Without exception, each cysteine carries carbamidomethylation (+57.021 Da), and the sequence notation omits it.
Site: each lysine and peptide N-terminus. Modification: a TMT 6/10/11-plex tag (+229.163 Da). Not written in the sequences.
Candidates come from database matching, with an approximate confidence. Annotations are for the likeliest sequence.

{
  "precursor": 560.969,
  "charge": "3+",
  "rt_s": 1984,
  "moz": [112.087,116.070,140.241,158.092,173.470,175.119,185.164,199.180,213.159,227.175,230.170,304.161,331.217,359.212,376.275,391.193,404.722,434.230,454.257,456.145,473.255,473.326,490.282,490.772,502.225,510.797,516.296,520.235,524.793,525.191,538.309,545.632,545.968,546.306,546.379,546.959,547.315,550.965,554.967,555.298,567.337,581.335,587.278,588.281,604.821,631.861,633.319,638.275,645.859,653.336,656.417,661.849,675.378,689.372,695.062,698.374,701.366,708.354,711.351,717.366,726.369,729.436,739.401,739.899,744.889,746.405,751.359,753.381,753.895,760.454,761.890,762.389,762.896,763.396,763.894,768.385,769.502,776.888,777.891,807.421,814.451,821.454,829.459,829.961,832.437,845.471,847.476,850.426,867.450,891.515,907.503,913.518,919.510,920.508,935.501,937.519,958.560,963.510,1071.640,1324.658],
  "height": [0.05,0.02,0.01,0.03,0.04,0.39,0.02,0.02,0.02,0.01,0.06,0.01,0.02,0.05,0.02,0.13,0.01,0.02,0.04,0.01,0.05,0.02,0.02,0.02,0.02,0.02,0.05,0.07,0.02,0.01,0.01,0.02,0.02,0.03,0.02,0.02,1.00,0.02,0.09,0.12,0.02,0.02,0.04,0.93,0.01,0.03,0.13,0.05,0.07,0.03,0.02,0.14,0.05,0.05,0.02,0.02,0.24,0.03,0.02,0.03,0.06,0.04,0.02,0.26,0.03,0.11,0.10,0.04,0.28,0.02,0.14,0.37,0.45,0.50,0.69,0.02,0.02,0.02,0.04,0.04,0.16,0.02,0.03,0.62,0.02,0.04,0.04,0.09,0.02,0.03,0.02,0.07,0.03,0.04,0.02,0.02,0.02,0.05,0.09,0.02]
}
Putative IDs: no reliable match
Observed mass: 1679.885 Da

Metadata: The sample derives from Thermochaetoides thermophila. Recorded for this sample: strain: CGMCC 3.17990; material: mycelium; medium: CCM medium; time: 3 days growth; temperature: 30, 50 and 55 °C mixed in one TMT set; fraction: 6. For digestion, trypsin was used. Instrument used: Q Exactive Plus. Fragmentation used: HCD.